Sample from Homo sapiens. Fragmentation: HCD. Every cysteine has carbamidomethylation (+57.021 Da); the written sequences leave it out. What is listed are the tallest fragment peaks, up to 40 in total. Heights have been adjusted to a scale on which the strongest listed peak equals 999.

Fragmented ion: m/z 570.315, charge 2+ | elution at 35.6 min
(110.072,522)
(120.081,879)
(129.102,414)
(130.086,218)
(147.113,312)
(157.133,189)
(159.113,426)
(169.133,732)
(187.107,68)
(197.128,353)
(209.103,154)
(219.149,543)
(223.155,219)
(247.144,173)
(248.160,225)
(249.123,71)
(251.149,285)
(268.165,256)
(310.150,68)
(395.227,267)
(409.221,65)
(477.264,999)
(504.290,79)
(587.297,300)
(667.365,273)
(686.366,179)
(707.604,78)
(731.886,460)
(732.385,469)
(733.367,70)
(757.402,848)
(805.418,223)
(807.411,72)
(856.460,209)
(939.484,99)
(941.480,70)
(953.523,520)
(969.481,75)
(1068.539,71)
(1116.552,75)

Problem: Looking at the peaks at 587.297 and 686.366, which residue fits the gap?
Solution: The spacing of 99.069 matches valine (V), whose residue mass is 99.068.

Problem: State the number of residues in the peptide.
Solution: Its length is 11 residues.

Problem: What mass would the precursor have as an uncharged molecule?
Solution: Neutral mass: 1138.615 Da; formula: (m/z − 1.00728) × 2.

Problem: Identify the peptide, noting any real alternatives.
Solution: SVPVAVHTAMK (confident)

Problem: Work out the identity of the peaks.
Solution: y1 +K = 147.113, y5 = 587.297, y6 +V = 686.366, y7 +A = 757.402, y9 +PV = 953.523, y9^2 = 477.264, b2 +SV = 187.107, y1-H2O = 129.102, y1-NH3 = 130.086, a2 = 159.113, int. PVA = 268.165, int. HTA = 310.150, int. AVHT = 409.221, int. PVAVH = 504.290, immonium H = 110.072

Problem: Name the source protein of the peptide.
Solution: Porphobilinogen deaminase (HMBS, P08397), residues 262 to 272.

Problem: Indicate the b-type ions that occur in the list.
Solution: b2.

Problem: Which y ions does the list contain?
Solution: y1, y5, y6, y7 and y9.